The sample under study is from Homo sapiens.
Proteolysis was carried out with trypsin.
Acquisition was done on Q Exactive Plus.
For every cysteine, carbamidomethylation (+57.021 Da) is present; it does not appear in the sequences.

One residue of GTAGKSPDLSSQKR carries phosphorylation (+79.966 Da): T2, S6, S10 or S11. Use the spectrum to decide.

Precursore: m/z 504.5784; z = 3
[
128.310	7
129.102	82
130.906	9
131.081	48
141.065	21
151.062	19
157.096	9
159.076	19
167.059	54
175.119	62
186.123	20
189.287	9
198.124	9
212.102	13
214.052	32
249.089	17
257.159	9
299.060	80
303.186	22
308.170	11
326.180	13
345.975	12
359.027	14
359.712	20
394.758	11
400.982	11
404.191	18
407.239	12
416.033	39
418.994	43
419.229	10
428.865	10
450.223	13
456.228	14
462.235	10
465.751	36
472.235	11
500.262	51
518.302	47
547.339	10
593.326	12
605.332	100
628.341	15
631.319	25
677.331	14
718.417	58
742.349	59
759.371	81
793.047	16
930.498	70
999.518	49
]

ion(s): b2 at 159.076 and y12(2+) at 677.331 | fits: S6 | does not fit: T2. Ion evidence (y5 at 605.332, y6 at 718.417 and y8 at 930.498) fits S6, not S10. y5 at 605.332, y6 at 718.417 and y8 at 930.498 will fit S6 but will not fit S11. S6 carries the modification: GTAGKS(+79.97)PDLSSQKR.

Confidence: 0.99
Ion assignments:
175.119: y1
518.302: y4
605.332: y5
718.417: y6
359.712: y6(2+)
930.498: y8
465.751: y8(2+)
677.331: y12(2+)
159.076: b2
999.518: y9-H3PO4
500.262: y9-H3PO4(2+)
628.341: y12-H3PO4(2+)
141.065: b2-H2O
212.102: b3-H2O
131.081: a2
186.123: internal GK
257.159: internal QK